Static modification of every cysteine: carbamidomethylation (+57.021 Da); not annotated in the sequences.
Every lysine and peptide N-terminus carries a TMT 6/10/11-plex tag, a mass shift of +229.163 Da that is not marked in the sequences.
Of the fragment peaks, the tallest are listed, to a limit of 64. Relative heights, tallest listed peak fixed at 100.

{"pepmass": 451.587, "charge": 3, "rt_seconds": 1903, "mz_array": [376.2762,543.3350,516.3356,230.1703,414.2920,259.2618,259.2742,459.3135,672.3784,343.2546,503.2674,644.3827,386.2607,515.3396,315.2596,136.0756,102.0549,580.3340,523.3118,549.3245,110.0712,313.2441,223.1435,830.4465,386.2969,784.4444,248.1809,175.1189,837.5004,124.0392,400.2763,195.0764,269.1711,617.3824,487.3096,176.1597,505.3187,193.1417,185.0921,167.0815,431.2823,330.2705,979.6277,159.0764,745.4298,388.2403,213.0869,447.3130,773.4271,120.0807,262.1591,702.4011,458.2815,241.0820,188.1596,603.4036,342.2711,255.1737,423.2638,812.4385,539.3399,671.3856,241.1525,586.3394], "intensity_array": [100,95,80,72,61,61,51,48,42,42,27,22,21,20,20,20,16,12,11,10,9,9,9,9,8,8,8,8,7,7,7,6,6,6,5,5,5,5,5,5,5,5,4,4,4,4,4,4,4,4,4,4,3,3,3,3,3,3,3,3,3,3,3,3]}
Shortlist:
- IAEETGM[+15.9949]K: 99%
Mods: oxidation on M7; Theoretical neutral mass: 1351.7423 Da; Matched intensity: 65%; Bonds covered: 7 of 7; From protein: Ribonuclease J2 (rnjB, O31760); Taxon: Bacillus subtilis; Observed mass: 1351.739 Da
Peak identities:
| m/z | ion |
|---|---|
| 376.2762 | y1 |
| 543.3350 | b3 |
| 516.3356 | y3-CH4SO |
| 230.1703 | tag ion |
| 414.2920 | b2 |
| 459.3135 | y2-CH4SO |
| 672.3784 | b4 |
| 343.2546 | b1 |
| 644.3827 | a4 |
| 515.3396 | a3 |
| 315.2596 | a1 |
| 102.0549 | immonium E |
| 580.3340 | y3 |
| 523.3118 | y2 |
| 830.4465 | b6 |
| 386.2969 | a2 |
| 617.3824 | y4-CH4SO |
| 159.0764 | internal TG |
| 745.4298 | a5 |
| 773.4271 | b5 |
| 262.1591 | y2++ |
| 812.4385 | b6-H2O |

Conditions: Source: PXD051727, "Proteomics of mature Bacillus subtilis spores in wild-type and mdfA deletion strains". organism=Bacillus subtilis PY79. The sample: strain: PY79; material: mature spores; extract: high pH reversed-phase peptide fraction; fraction: 2. Cleavage enzyme: trypsin. Instrument: Orbitrap Fusion.